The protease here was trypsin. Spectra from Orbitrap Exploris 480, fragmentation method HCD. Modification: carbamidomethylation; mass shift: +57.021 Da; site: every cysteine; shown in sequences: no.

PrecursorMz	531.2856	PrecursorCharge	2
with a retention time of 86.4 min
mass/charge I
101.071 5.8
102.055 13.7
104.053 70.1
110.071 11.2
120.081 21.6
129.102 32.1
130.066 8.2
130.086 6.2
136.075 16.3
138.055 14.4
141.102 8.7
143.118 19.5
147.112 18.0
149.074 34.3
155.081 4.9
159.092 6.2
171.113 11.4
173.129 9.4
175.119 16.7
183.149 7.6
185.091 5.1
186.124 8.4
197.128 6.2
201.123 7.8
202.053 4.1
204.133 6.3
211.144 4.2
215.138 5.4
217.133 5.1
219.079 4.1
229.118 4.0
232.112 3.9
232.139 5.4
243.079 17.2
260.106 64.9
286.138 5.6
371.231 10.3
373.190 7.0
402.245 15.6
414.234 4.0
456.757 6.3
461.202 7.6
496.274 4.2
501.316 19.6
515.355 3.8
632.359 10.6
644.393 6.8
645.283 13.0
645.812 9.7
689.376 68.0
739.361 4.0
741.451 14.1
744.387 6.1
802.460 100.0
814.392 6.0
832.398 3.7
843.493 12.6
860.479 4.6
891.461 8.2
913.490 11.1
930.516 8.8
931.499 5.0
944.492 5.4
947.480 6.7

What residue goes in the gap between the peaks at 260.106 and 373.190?
The separation is 113.084, consistent with leucine or isoleucine (L/I) at residue mass 113.084.

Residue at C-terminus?
R (arginine).

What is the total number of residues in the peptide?
The peptide has 10 residues.

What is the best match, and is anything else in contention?
MQLGMVGLGR
Assignment confidence: 99%
Not ruled out: none

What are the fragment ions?
Q immonium = 101.071, M immonium = 104.053, int LG-CO = 143.118, int LG = 171.113, y(1) = 175.119, a(2) = 232.112, y(2) = 232.139, b(2)-NH3 = 243.079, b(2) = 260.106, b(3) = 373.190, y(4) = 402.245, y(5) = 501.316, y(6) = 632.359, y(7) = 689.376, y(8) = 802.460, y(9)-NH3 = 913.490, y(9) = 930.516